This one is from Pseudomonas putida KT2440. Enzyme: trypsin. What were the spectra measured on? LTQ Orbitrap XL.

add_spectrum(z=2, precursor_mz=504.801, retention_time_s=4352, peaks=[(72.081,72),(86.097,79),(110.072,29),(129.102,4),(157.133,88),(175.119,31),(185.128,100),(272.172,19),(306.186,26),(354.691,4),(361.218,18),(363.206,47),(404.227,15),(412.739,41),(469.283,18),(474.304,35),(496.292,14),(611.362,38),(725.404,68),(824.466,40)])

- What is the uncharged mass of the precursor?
  1007.587 Da, which is the difference m/z − 1.00728 multiplied by 2.

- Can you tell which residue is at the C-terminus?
  R = arginine.

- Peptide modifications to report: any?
  No, nothing to report.

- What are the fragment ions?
  175.119 y1
361.218 y3
474.304 y4
611.362 y5
306.186 y5^2
725.404 y6
363.206 y6^2
824.466 y7
412.739 y7^2
469.283 y8^2
185.128 b2
354.691 y6-17^2
404.227 y7-17^2
157.133 a2
496.292 p-17^2
72.081 imm(V)
86.097 imm(L/I)
110.072 imm(H)

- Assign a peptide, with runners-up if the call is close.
  ALVNHLSVR - 99%

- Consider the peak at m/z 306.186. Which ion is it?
  What appears at m/z 306.186 is y5^2, namely the last 5 residues (HLSVR), charge 2+.

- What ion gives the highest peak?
  m/z 185.128 is labelled b2, which refers to the first 2 residues (AL), charge 1+.

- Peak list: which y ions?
  y1, y3, y4, y5, y6, y7 and y8.

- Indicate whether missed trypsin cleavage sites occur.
  None were missed.